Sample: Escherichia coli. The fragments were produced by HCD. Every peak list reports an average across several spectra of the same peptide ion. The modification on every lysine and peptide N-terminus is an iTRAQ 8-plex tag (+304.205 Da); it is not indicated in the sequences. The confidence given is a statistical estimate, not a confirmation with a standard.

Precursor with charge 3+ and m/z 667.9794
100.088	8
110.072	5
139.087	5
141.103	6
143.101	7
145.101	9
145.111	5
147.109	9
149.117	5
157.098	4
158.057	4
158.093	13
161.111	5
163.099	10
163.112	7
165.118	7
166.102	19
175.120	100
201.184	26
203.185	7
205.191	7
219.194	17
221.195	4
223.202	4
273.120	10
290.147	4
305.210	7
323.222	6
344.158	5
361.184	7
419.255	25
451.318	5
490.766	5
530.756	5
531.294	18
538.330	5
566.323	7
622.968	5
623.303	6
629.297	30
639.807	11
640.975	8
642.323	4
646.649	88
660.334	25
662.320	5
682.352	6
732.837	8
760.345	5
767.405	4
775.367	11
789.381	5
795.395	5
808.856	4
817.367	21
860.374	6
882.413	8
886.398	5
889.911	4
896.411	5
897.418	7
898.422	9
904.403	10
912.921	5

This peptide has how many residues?
A total of 14 residues.

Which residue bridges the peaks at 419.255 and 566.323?
Observed 147.068, residue mass 147.068, matched to phenylalanine (F).

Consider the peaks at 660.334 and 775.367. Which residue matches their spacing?
Gap 115.033: aspartate (D), residue mass 115.027.

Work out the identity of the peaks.
y1-NH3 158.093
y1 175.120
y2-NH3 273.120
y2 290.147
cleaved tag 305.210
y3-NH3 344.158
y3 361.184
b1 419.255
y9(2+) 530.756
y5 531.294
a2 538.330
b2 566.323
y6-H2O 642.323
precursor-CH4SO(3+) 646.649
y6 660.334
a4 767.405
y7 775.367
b4 795.395
y8-H2O 886.398
y8 904.403

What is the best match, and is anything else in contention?
1. NFDNM[Oxidation]REDEGLADR | 99%

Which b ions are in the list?
b1, b2 and b4.

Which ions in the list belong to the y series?
y1, y2, y3, y5, y6, y7, y8 and y9.

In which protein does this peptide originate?
Alkyl hydroperoxide reductase C (ahpC, P0AE08), residues 107 to 120.